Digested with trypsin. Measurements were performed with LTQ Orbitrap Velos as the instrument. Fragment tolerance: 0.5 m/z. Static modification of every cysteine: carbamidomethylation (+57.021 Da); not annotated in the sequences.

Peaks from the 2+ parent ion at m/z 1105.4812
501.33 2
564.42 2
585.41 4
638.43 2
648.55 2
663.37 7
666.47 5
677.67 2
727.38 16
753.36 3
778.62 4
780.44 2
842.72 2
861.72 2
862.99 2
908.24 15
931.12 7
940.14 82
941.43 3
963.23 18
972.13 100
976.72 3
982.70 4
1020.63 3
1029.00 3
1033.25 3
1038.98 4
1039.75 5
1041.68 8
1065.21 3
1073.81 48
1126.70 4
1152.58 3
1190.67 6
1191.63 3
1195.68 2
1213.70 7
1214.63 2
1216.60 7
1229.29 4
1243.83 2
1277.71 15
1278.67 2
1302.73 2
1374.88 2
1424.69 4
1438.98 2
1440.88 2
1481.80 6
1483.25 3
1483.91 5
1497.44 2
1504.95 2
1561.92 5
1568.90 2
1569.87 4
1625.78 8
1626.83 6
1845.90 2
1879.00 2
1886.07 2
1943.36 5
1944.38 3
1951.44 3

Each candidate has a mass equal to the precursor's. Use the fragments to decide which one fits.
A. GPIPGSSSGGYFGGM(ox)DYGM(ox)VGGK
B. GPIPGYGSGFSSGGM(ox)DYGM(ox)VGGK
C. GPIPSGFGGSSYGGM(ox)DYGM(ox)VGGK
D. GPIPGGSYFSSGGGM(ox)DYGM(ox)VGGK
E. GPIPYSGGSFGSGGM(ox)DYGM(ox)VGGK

Choice B (GPIPGYGSGFSSGGM(ox)DYGM(ox)VGGK).

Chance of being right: 0.99
Fragment ions: {"564.42": "y6", "585.41": "b6", "727.38": "y7", "963.23": "y20-H2O++", "972.13": "y20++", "1020.63": "b11", "1190.67": "y12", "1191.63": "y12 13C", "1277.71": "y13", "1278.67": "y13 13C", "1424.69": "y14", "1481.80": "y15", "1483.91": "b16", "1625.78": "y17", "1626.83": "y17 13C", "1845.90": "y19"}